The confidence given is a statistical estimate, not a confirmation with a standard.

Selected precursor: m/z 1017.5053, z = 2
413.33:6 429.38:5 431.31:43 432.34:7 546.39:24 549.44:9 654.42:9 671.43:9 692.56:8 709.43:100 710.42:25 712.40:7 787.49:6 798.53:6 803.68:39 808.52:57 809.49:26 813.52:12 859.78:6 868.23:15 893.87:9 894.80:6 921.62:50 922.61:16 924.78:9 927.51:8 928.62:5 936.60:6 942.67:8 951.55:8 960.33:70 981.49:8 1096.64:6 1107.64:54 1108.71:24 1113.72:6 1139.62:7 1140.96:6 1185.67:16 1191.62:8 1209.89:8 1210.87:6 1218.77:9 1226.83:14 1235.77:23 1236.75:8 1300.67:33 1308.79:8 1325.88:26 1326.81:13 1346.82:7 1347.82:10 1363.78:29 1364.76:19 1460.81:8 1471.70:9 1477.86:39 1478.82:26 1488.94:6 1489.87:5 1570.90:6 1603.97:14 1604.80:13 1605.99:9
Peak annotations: y3-18 at 413.33 | b4 at 429.38 | y3 at 431.31 | y3+i at 432.34 | y4 at 546.39 | b6-17 at 654.42 | b6 at 671.43 | y5-17 at 692.56 | y5 at 709.43 | y5+i at 710.42 | y12^2 at 803.68 | y6 at 808.52 | y6+i at 809.49 | y13^2 at 868.23 | y7 at 921.62 | y7+i at 922.61 | y14^2 at 924.78 | b8 at 927.51 | b8+i at 928.62 | y15^2 at 960.33 | b9-17 at 1096.64 | y8 at 1107.64 | y8+i at 1108.71 | b9 at 1113.72 | y9-17 at 1218.77 | b10 at 1226.83 | y9 at 1235.77 | y9+i at 1236.75 | b11-17 at 1308.79 | b11 at 1325.88 | b11+i at 1326.81 | y10-17 at 1346.82 | y10 at 1363.78 | y10+i at 1364.76 | y11 at 1477.86 | y11+i at 1478.82 | b12 at 1488.94 | b12+i at 1489.87 | b13 at 1603.97 | b13+i at 1604.80
Match: DALEKNQQWLVYDQQR
Estimated confidence: confident
PTMs: none
Molecular formula: C89H136N26O29
Monoisotopic mass: 2032.9967 Da
Error: -0.3 ppm
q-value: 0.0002
Protein: Centrosomal protein of 55 kDa (CEP55, Q53EZ4)
Observed mass: 2032.996 Da
Order not shown by the fragments: Q14-R16

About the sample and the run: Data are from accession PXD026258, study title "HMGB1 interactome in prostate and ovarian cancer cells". The material is from Homo sapiens. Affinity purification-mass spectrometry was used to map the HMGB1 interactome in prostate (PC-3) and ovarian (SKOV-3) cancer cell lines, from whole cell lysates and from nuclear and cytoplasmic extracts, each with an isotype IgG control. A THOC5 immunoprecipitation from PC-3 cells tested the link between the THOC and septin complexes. Conditions of this sample: material: cancer cells. The peptides result from digestion with trypsin. The spectra come from LTQ Orbitrap Velos, and fragmentation was by CID. Fragments were measured at unit resolution, so match them within 0.5 m/z.